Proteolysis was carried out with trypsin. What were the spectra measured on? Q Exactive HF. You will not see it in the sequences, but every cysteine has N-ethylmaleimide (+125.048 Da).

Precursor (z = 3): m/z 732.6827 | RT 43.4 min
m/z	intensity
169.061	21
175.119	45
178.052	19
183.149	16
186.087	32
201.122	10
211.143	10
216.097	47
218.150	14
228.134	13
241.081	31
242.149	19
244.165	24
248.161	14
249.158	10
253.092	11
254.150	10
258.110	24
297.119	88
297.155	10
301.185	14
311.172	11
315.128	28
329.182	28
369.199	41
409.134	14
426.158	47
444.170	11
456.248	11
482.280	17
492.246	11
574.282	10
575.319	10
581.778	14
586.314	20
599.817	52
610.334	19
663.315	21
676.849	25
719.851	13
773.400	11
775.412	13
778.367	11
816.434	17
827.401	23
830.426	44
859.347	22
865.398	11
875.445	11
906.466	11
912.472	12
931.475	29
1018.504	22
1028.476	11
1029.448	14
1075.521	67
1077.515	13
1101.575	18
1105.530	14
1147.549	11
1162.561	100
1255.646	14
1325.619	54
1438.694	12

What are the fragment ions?
ion	m/z
b2-H2O	169.061
y1	175.119
GQ internal	186.087
SGA internal	216.097
QI internal	242.149
b3-H2O	297.119
b3	315.128
SGAL internal	329.182
y3	369.199
b4-H2O	426.158
b4	444.170
y4	482.280
y11(2+)	581.778
y5	610.334
y12(2+)	663.315
y13(2+)	719.851
y6	773.400
y16(2+)	827.401
y7	830.426
y8	931.475
y9	1018.504
y10	1075.521
y11	1162.561
y12	1325.619
y13	1438.694

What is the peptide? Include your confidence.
{"EGQEVSGALYSGSTGYQIGHR": "almost certain, 99%"}

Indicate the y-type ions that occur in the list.
y1, y3, y4, y5, y6, y7, y8, y9, y10, y11, y12, y13 and y16.

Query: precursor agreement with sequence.
With a calculated m/z of 732.6821, the error comes to +0.9 ppm.

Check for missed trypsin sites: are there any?
The peptide contains none.